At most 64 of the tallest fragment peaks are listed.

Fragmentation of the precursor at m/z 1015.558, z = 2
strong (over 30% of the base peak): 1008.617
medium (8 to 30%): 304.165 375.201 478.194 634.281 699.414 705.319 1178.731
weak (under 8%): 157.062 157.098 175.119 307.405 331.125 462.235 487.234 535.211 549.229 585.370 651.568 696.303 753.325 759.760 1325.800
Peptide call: [+43.0058]-LFASGDAFGIPLVNPLTVR
P(correct): 85%
Close rivals: none in contention
Modified residues: carbamylation on the N-terminus; Theoretical neutral mass: 2029.0997 Da; Bonds covered: 11 of 18; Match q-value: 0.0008; From protein: Group XV phospholipase A2 (NEMVEDRAFT_v1g192479, A7SQQ2); Observed mass: 2029.101 Da
Fragment assignments:
y9 1008.617
y11 1178.731
b2 304.165
b3 375.201
b7 705.319
y6 699.414
b6 634.281
y12 1325.800
y1 175.119
y5 585.370
b4 462.235
int(ASGD) 331.125
b1 157.098

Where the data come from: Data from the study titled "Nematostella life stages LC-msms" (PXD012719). The specimen is from Nematostella vectensis. The study compares proteomes, especially toxin abundances, across life stages of the sea anemone Nematostella vectensis. Unfertilized eggs (4 replicates) were re-run separately from other stages to avoid carry-over of abundant adult toxins, and one adult female sample was re-run for comparability with the earlier dataset. Digestion protease: trypsin. The measurements were made on Q Exactive. Charge deconvolution was applied to those fragments whose charge was readable.